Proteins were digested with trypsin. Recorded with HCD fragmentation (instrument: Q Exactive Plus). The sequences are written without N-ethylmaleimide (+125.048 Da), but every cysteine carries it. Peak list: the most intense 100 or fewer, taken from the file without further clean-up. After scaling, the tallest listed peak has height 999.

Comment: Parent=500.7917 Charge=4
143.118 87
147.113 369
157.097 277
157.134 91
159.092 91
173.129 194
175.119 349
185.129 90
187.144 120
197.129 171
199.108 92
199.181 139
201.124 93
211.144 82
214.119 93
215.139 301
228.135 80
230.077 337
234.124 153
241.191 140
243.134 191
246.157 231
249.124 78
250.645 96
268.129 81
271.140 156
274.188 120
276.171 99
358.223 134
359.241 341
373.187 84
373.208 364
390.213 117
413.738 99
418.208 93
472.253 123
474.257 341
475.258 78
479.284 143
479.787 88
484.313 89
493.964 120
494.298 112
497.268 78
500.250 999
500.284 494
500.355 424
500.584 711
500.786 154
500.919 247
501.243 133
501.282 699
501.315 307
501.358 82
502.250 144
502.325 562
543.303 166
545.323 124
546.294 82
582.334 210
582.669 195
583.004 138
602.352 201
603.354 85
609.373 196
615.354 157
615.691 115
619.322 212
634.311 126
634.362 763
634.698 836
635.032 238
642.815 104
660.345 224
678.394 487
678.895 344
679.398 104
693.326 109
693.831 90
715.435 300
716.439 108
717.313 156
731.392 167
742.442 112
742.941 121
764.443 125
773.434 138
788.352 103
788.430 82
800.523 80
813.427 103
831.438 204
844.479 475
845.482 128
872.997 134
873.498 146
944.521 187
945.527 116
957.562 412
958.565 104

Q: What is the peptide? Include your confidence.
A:
- VGVNFKPSTILELKTPEK (near certain)

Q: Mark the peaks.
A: 147.113: y1; 373.208: y3; 474.257: y4; 602.352: y5; 715.435: y6; 358.223: y6^2; 844.479: y7; 957.562: y8; 479.284: y8^2; 678.394: y12^2; 742.442: y13^2; 872.997: y15^2; 582.334: y15^3; 615.354: y16^3; 634.362: y17^3; 157.097: b2; 413.738: y7-H2O^2; 271.140: internal GVN; 390.213: internal NFK; 418.208: internal GVNF; 484.313: internal LELK; 475.258: y4 iso1; 479.787: y8^2 iso1; 582.669: y15^3 iso1; 583.004: y15^3 iso2; 603.354: y5 iso1; 615.691: y16^3 iso1; 634.698: y17^3 iso1; 635.032: y17^3 iso2; 678.895: y12^2 iso1; 679.398: y12^2 iso2; 716.439: y6 iso1; 742.941: y13^2 iso1; 845.482: y7 iso1; 873.498: y15^2 iso1; 958.565: y8 iso1